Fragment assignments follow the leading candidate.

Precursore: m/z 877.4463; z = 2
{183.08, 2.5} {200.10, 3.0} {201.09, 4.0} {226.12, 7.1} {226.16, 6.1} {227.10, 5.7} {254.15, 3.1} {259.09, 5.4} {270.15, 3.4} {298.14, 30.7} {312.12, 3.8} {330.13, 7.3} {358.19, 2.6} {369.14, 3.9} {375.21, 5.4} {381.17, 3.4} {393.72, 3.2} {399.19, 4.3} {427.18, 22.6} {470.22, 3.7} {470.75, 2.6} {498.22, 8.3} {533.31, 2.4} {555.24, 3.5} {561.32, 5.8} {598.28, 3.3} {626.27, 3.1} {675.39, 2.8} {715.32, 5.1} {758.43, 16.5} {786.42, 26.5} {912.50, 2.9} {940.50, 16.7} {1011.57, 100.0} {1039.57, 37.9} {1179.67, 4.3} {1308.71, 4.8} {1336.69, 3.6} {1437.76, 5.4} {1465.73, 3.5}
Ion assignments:
y(8)+: 715.32
b(3)+ +AFR: 375.21
b(5)+ +VS: 561.32
b(7)+ +PQ: 786.42
b(9)+ +PG: 940.50
b(9)++: 470.75
b(10)+ +V: 1039.57
b(13)+ +PAE: 1336.69
b(14)+ +E: 1465.73
y(3)-H2O+: 200.10
b(3)-NH3+: 358.19
a(7)+: 758.43
a(10)+: 1011.57
internal-PGV: 254.15
internal-PAE: 298.14
internal-AEE-H2O: 312.12
internal-AEE: 330.13
internal-PAEE: 427.18
internal-PAEEA: 498.22
internal-PAEEAG: 555.24
Proposed sequence: AFRVSPQPGVPAEEAGAA
Posterior probability: 90%
Mods: none
Matched intensity: 79%
Measured neutral mass: 1752.878 Da

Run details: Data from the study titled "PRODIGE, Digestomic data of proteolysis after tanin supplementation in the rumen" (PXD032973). Sampled organism(s): Medicago x varia. No protease was added before measurement.